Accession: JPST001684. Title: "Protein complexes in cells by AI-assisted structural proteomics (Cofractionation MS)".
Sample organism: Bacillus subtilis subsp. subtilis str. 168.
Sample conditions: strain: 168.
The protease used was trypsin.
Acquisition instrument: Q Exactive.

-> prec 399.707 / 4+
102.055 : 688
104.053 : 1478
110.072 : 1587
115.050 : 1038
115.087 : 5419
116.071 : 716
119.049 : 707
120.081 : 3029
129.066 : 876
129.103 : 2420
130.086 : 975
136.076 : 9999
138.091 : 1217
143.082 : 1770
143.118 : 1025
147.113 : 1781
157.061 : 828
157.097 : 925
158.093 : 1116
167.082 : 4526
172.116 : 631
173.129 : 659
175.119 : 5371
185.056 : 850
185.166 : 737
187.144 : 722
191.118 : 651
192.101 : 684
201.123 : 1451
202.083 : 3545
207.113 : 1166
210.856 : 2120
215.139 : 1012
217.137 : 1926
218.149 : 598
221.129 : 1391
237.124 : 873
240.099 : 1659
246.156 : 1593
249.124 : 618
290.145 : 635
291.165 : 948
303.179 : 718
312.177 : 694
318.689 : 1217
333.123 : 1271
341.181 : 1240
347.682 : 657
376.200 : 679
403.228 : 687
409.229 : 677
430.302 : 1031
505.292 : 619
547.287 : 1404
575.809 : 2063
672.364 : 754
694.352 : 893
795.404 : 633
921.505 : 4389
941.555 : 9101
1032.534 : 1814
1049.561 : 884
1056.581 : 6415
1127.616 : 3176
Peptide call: SNMITQGIDRAPHR (prob. 99%)
Intensity explained: 24%
Cleavages seen: 10 of 13
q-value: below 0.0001
Protein: Dihydroxy-acid dehydratase (ilvD, P51785)
Protein's organism: Bacillus subtilis
Residues the ladder does not order: S1-N2, G7-I8, R10-A11
Fragment matches:
102.055 : 688 none
104.053 : 1478 immonium M
110.072 : 1587 immonium H
115.050 : 1038 none
115.087 : 5419 none
116.071 : 716 none
119.049 : 707 none
120.081 : 3029 none
129.066 : 876 none
129.103 : 2420 none
130.086 : 975 none
136.076 : 9999 none
138.091 : 1217 none
143.082 : 1770 none
143.118 : 1025 none
147.113 : 1781 none
157.061 : 828 none
157.097 : 925 none
158.093 : 1116 y1-NH3+
167.082 : 4526 none
172.116 : 631 none
173.129 : 659 none
175.119 : 5371 y1+
185.056 : 850 b2-NH3+
185.166 : 737 none
187.144 : 722 none
191.118 : 651 none
192.101 : 684 none
201.123 : 1451 none
202.083 : 3545 b2+
207.113 : 1166 none
210.856 : 2120 none
215.139 : 1012 none
217.137 : 1926 none
218.149 : 598 none
221.129 : 1391 none
237.124 : 873 none
240.099 : 1659 none
246.156 : 1593 none
249.124 : 618 none
290.145 : 635 none
291.165 : 948 none
303.179 : 718 none
312.177 : 694 y2+
318.689 : 1217 y5++
333.123 : 1271 b3+
341.181 : 1240 none
347.682 : 657 none
376.200 : 679 y6++
403.228 : 687 none
409.229 : 677 y3+
430.302 : 1031 none
505.292 : 619 none
547.287 : 1404 none
575.809 : 2063 y10++
672.364 : 754 none
694.352 : 893 none
795.404 : 633 none
921.505 : 4389 y8+
941.555 : 9101 none
1032.534 : 1814 y9-NH3+
1049.561 : 884 y9+
1056.581 : 6415 none
1127.616 : 3176 none